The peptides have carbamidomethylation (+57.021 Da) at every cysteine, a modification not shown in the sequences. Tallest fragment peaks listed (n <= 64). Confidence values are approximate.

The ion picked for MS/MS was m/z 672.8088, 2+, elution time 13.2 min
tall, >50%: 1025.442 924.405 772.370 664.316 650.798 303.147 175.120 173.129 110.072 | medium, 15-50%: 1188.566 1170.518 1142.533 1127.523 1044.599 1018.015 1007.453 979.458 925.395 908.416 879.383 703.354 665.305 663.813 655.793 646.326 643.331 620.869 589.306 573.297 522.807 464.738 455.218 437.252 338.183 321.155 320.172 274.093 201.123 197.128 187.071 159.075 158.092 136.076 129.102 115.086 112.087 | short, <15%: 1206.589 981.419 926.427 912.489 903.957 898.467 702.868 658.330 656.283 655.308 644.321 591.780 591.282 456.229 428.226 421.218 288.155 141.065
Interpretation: YRTPNCSQYR (99%)
Modifications: only the fixed ones
Precursor error: -0.8 ppm
Backbone bonds with an ion: 6 of 9
Protein: Serine protease inhibitor Kazal-type 2 (SPINK2, P20155)
Protein positions: 31-40
Species: Homo sapiens
Measured neutral mass: 1343.603 Da
Stretches of unproven order: P4-S7
Peak assignments: 112.087 is R-NH3 immonium, 136.076 is Y immonium, 158.092 is y1-NH3, 175.120 is y1, 303.147 is b2-NH3, 320.172 is b2, 321.155 is y2-NH3, 338.183 is y2, 421.218 is b3, 591.282 is y9²⁺, 591.780 is y9²⁺ 13C, 663.813 is p-H2O²⁺, 664.316 is p-H2O²⁺ 13C, 879.383 is b7, 924.405 is y7, 1007.453 is b8, 1025.442 is y8, 1170.518 is b9

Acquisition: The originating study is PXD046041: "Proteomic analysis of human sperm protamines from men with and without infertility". The biological material was derived from Homo sapiens. Sample conditions: material: sperm; extract: acid-extracted protamines, gel bands of protamine 1 and 2. The digestion used trypsin. The mass spectrometer was Orbitrap Fusion Lumos.